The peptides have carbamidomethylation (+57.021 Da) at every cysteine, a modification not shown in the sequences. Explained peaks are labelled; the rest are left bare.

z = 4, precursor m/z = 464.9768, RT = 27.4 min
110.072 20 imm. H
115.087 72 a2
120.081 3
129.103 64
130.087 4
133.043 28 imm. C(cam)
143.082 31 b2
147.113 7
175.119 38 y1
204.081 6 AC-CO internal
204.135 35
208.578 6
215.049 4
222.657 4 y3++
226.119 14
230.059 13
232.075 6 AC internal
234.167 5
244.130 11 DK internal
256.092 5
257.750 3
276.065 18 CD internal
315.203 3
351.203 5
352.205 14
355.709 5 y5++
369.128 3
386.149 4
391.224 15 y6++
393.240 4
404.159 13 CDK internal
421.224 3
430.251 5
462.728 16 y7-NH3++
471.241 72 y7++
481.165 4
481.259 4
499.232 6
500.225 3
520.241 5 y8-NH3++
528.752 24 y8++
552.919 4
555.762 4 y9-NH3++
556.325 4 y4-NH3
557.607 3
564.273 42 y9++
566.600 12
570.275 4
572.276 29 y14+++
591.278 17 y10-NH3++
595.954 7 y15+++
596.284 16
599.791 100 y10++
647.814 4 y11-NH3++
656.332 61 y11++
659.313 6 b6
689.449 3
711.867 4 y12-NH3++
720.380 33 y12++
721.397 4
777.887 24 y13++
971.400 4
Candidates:
1. AACDKLAADCAHELRR (confidence 99%)
Modifications: only the fixed ones | Formula: C74H125N27O25S2 | Mass error: -0.0 ppm | Protein: Dehydrogenase/reductase SDR family member 1 (DHRS1, Q96LJ7) | Species: Homo sapiens | Neutral mass: 1855.878 Da | Residues whose order the peaks leave open: H12-E13, L14-R15

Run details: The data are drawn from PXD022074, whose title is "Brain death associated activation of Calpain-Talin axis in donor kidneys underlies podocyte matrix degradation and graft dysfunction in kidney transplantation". Taxonomy: Homo sapiens. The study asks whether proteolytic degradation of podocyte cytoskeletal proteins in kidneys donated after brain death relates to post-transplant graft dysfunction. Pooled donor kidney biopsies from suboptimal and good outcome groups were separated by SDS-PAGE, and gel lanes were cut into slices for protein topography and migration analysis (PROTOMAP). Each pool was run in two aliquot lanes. The sample: run type: fraction series; material: kidney cortex biopsy, pooled; fraction: gel slice 17. The proteins underwent trypsin digestion. MS/MS acquired on Q Exactive HF.